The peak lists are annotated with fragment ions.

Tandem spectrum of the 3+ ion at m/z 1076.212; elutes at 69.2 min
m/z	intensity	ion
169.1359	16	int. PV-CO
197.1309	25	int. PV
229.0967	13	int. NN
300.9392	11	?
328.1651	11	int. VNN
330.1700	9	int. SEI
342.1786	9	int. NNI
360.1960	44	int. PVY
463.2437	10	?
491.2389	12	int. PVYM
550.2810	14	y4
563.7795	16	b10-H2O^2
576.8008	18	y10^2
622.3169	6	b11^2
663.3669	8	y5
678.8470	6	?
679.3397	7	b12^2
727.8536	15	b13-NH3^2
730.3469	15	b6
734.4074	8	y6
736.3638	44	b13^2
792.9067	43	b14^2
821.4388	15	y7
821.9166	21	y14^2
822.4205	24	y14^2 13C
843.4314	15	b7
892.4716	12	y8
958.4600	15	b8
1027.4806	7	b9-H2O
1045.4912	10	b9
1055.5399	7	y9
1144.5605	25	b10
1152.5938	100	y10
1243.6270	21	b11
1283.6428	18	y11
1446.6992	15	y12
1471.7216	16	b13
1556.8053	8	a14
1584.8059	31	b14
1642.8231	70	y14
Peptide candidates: {"DRESEILDSVVNNIPVYMPYASALFNNR": "99%"}
PTMs: none | Chemical formula: C142H220N38O46S | Calculated mass: 3225.5765 Da | Bond coverage: 18 of 27 | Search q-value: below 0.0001 | Observed mass: 3225.614 Da | Order not shown by the fragments: D1-I6, P15-V16, F25-R28

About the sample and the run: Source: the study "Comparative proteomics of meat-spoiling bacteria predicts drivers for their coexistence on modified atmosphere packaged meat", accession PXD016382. The sample: material: bacterial cells; medium: meat simulation medium; time: exponential growth phase. The digest was prepared with trypsin. Peptides were fragmented with HCD and the spectra were recorded on Q Exactive HF-X.